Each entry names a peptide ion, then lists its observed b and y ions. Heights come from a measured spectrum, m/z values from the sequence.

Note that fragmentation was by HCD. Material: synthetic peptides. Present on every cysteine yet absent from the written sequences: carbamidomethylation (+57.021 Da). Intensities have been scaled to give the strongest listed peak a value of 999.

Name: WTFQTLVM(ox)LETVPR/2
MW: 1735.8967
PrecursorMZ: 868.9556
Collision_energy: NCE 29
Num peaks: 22
175.119 108 y1
272.172 979 y2
288.134 351 b2
371.240 175 y3
435.203 42 b3
472.288 245 y4
480.763 31 y8²⁺
563.261 135 b4
601.330 303 y5
651.858 52 y11²⁺
664.309 84 b5
714.414 307 y6
725.392 86 y12²⁺
777.393 74 b6
861.450 765 y7
876.461 71 b7
960.518 999 y8
1073.602 608 y9
1174.650 858 y10
1302.709 359 y11
1449.777 250 y12
1550.825 63 y13

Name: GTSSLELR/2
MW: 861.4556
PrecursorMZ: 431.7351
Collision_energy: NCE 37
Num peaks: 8
159.076 241 b2
175.119 525 y1
265.668 25 y4²⁺
288.203 963 y2
417.246 691 y3
530.330 599 y4
617.362 660 y5
704.394 999 y6

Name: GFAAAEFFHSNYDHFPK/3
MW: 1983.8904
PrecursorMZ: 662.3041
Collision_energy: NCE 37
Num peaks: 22
147.113 315 y1
205.097 982 b2
244.166 999 y2
276.134 444 b3
347.171 45 b4
391.234 161 y3
418.208 10 b5
528.293 121 y4
572.762 77 y9²⁺
643.320 32 y5
646.296 62 y10²⁺
719.831 28 y11²⁺
784.352 16 y12²⁺
806.383 22 y6
819.870 19 y13²⁺
855.389 28 y14²⁺
890.908 14 y15²⁺
920.426 30 y7
1007.458 123 y8
1144.517 83 y9
1291.585 46 y10
1438.654 25 y11

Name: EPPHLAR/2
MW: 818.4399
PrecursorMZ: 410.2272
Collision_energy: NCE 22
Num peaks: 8
175.119 100 y1
246.156 399 y2
297.180 717 y5²⁺
345.706 212 y6²⁺
359.240 189 y3
496.299 151 y4
593.352 693 y5
690.405 999 y6

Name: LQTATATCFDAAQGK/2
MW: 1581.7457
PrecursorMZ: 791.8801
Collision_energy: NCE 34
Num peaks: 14
147.113 275 y1
204.134 421 y2
242.150 999 b2
332.193 243 y3
343.198 237 b3
403.230 291 y4
474.267 318 y5
589.294 287 y6
736.362 240 y7
896.393 331 y8
997.441 497 y9
1068.478 341 y10
1169.526 387 y11
1341.610 396 y13

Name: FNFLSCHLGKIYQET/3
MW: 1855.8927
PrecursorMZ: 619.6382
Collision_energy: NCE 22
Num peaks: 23
120.066 132 y1
249.108 40 y2
262.119 601 b2
377.167 45 y3
409.187 150 b3
453.700 12 b7²⁺
522.271 12 b4
540.230 28 y4
544.790 27 y9²⁺
609.303 37 b5
624.806 48 y10²⁺
668.322 429 y11²⁺
724.864 410 y12²⁺
740.874 18 b12²⁺
769.334 24 b6
798.398 999 y13²⁺
804.903 30 b13²⁺
838.430 87 y7
855.419 379 y14²⁺
869.424 54 b14²⁺
951.515 35 y8
1088.573 21 y9
1335.636 14 y11